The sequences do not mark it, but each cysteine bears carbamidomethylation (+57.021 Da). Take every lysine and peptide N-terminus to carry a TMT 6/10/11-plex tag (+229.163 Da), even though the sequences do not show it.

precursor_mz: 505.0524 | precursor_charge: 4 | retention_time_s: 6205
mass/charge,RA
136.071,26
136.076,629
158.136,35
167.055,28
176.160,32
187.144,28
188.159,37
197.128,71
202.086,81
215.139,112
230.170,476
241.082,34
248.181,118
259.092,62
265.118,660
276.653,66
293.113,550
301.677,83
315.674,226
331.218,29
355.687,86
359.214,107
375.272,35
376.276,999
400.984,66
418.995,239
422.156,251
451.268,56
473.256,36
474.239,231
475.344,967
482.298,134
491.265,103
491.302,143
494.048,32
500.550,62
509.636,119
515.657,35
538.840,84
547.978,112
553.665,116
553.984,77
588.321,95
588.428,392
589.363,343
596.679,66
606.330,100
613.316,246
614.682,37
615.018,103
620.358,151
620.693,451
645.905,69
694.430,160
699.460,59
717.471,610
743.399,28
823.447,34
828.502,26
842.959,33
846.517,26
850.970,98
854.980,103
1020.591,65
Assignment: EDRPITIKDDK [almost certain]
Modifications: only the fixed ones
Formula: C80[13C]12H156N19[15N]3O27
Bonds covered: 10 of 10
Source protein: Vacuolar protein sorting-associated protein 28 homolog (VPS28, Q9UK41)
Species: Homo sapiens
Assigned peaks: 230.170: cleaved tag, 315.674: b(3)++, 331.218: a(1), 355.687: b(4)-NH3++, 359.214: b(1), 376.276: y(1), 474.239: b(2), 482.298: y(4)++, 491.302: y(2), 500.550: prec-H2O++++, 509.636: b(9)+++, 538.840: y(5)++, 547.978: b(10)+++, 553.665: y(10)+++, 588.321: y(3)-H2O, 589.363: y(6)++, 606.330: y(3), 613.316: b(3)-NH3, 645.905: y(7)++, 694.430: y(8)++, 823.447: b(5)-NH3

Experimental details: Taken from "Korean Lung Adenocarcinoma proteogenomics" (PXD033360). The biological material was derived from Homo sapiens. Sample conditions: material: lung tissue; clinical group: never-smoker lung adenocarcinoma without EGFR or ALK alteration; extract: tryptic peptides, high-pH reversed-phase fraction, global proteome; fraction: 10. The digest was prepared with trypsin. Data were collected with HCD fragmentation on Q Exactive.